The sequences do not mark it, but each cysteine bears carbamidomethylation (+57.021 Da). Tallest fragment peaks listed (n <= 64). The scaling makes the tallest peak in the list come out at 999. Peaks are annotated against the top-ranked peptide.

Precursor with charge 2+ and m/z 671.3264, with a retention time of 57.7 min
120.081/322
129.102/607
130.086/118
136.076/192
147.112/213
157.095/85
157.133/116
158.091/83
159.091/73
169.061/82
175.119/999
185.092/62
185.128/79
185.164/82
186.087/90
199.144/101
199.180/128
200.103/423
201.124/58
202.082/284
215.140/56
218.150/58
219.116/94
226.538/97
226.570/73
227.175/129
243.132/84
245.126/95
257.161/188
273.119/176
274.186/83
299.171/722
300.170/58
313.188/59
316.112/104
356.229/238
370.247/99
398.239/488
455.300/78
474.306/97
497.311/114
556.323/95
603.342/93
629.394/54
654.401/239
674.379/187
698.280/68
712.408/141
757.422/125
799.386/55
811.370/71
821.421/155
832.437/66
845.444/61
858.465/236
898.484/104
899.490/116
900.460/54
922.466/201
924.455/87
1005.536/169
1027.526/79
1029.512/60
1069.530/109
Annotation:
y_1 +R: 175.119
y_4 +SVL: 474.306
y_5 +E: 603.342
y_6 +A: 674.379
y_7 +M(ox): 821.421
y_8 +T: 922.466
y_9 +F: 1069.530
b_3 +SGG: 202.082
b_4 +A: 273.119
y_1-NH3: 158.091
y_3-NH3: 370.247
y_7-CH4SO: 757.422
y_8-CH4SO: 858.465
y_9-CH4SO: 1005.536
a_4: 245.126
internal-GGA: 186.087
F immonium: 120.081
Sequences that fit:
1. SGGAFTM(ox)AESVLR (98%)
Chemical formula: C56H92N16O20S
Calculated monoisotopic mass: 1340.6395 Da
Precursor mass error: -0.9 ppm
Intensity explained: 35%
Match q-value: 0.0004
Source protein: D-glycerate permease (Ferpe_1488, H9UDG4)
Location: 81-93
Taxon: Fervidobacterium pennivorans
Observed mass: 1340.638 Da
Order not fixed by the main ion series: S1-G3, S10-L12
Further peaks fit a co-eluting peptide: AIQEWGVGPGAVR/2 at m/z 670.36, with b_2 185.128, y_2 274.186, b_3 313.188, y_6 556.323, y_8 712.408, y_9 898.484, y_10 1027.526

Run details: Sample origin: Fervidobacterium pennivorans DSM 9078. Recorded for this sample: strain: DSM 9078; genome: CP003260. Protease: trypsin. Spectra from Orbitrap Exploris 480.